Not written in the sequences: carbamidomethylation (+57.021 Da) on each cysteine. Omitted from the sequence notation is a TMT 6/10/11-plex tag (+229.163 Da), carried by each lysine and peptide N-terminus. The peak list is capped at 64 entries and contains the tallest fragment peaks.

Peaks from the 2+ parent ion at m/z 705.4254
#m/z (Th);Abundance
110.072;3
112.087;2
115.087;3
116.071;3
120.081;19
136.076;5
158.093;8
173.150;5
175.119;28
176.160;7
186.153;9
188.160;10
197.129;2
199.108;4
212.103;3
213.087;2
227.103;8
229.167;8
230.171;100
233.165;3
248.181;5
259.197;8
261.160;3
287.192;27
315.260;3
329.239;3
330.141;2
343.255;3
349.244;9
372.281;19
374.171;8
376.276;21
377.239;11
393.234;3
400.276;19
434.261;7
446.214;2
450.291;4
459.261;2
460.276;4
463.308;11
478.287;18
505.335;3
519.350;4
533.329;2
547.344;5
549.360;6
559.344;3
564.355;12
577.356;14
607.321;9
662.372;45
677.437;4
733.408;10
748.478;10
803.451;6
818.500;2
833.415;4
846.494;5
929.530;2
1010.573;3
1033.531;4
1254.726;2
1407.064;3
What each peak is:
* 376.276 = y1
* 463.308 = y2
* 564.355 = y3
* 677.437 = y4
* 748.478 = y5
* 1010.573 = y7
* 287.192 = b1
* 400.276 = b2
* 547.344 = b3
* 662.372 = b4
* 733.408 = b5
* 846.494 = b6
* 929.530 = b7-H2O
* 259.197 = a1
* 372.281 = a2
* 519.350 = a3
* 818.500 = a6
* 120.081 = Imm-F
* 230.171 = intact tag
Proposed peptide: GLFDALTSK
Posterior probability: 99%
Modifications: only the fixed ones
Molecular formula: C59[13C]8H110N12[15N]2O18
Theoretical neutral mass: 1408.8332 Da
Mass error: +2.2 ppm
Bond coverage: 8 of 8
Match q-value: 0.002
Neutral mass: 1408.836 Da
Specificity: one end was not made by the enzyme

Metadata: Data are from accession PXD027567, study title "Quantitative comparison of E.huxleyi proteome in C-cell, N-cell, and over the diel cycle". Sampled organism(s): Emiliania huxleyi. The protease here was trypsin. Mass spectrometer Q Exactive HF, fragmentation HCD.